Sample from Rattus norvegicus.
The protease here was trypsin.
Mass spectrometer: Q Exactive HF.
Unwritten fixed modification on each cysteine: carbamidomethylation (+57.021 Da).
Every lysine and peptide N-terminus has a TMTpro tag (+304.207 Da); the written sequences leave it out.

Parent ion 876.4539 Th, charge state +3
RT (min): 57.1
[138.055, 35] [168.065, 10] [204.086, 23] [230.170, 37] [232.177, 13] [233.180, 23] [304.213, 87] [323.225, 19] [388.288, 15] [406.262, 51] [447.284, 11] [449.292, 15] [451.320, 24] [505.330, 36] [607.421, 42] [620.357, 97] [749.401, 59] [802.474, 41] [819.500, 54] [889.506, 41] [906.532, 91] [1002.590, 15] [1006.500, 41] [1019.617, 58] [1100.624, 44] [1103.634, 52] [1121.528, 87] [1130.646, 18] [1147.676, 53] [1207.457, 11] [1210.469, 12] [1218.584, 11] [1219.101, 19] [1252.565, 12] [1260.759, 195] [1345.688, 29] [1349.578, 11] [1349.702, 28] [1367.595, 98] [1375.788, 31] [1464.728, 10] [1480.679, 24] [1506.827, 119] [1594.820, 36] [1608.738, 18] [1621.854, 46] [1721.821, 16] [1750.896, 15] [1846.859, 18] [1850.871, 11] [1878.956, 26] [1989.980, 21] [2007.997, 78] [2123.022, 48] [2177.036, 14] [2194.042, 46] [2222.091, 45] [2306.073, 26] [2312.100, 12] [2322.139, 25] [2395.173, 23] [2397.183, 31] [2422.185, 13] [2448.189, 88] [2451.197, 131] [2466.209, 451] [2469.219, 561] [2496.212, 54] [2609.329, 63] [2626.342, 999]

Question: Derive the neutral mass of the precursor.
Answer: 2626.340 Da, where the mass equals 3 times (m/z − 1.00728).

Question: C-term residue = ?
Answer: Lysine, i.e. K.

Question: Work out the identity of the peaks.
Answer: y2++ 304.21 | b1+ 406.26 | y1+ 451.32 | b2+ 505.33 | y2+ 607.42 | b3+ 620.36 | b4+ 749.40 | y4-NH3+ 802.47 | y4+ 819.50 | y5-NH3+ 889.51 | y5+ 906.53 | y6-NH3+ 1002.59 | b6+ 1006.50 | y6+ 1019.62 | b7+ 1121.53 | y7-NH3+ 1130.65 | y7+ 1147.68 | b8+ 1252.57 | y8+ 1260.76 | b9-H2O+ 1349.58 | b9+ 1367.60 | y9+ 1375.79 | b10+ 1480.68 | y10+ 1506.83 | b11+ 1608.74 | y11+ 1621.85 | b12+ 1721.82 | y12+ 1750.90 | y13+ 1878.96 | y14-H2O+ 1989.98 | y14+ 2008.00 | y15+ 2123.02 | b16+ 2177.04 | y16+ 2222.09

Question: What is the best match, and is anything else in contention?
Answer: TVDEQEDMDLQISPDRK
Assignment confidence: 0.99

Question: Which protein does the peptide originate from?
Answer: Ankyrin 2 (Ank2, F1M5N3), residues 2080 to 2096 (other genes whose proteins hold it: 1).

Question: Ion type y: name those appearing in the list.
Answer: y1, y2, y4, y5, y6, y7, y8, y9, y10, y11, y12, y13, y14, y15 and y16.